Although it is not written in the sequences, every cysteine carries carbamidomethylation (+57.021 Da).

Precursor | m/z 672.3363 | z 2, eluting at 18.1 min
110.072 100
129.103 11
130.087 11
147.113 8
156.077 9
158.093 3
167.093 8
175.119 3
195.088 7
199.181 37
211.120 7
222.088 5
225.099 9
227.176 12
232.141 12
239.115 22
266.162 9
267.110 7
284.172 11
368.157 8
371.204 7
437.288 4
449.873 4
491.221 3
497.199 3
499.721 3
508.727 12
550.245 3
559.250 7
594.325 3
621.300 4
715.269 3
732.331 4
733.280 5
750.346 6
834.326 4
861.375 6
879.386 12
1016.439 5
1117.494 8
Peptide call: LITHEESYSHK 0.99
Mods: none; Molecular formula: C59H90N16O20; Error: +4.7 ppm; Share of listed intensity explained: 83%; Bond coverage: 8 of 10; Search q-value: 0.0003; Protein: Complement factor H (CFH, F7E3H8); Residues: 766-776; Species: Equus caballus; Residues the ladder does not order: S7-Y8
Explained peaks:
110.072 100 H immonium
129.103 11 y1-H2O
130.087 11 y1-NH3
147.113 8 y1
156.077 9 ?
158.093 3 ?
167.093 8 ?
175.119 3 ?
195.088 7 ?
199.181 37 a2
211.120 7 TH-CO internal
222.088 5 ?
225.099 9 SH internal
227.176 12 b2
232.141 12 ?
239.115 22 TH internal
266.162 9 y2-H2O
267.110 7 HE internal
284.172 11 y2
368.157 8 THE internal
371.204 7 y3
437.288 4 ?
449.873 4 ?
491.221 3 ?
497.199 3 THEE internal
499.721 3 y8-H2O 2+
508.727 12 y8 2+
550.245 3 y9-H2O 2+
559.250 7 y9 2+
594.325 3 b5
621.300 4 y5
715.269 3 ?
732.331 4 y6-H2O
733.280 5 ?
750.346 6 y6
834.326 4 ?
861.375 6 y7-H2O
879.386 12 y7
1016.439 5 y8
1117.494 8 y9

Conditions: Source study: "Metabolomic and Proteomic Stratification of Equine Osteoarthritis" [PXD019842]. The sample is from Equus caballus. The enzyme used for digestion was trypsin. What were the spectra measured on? Q Exactive.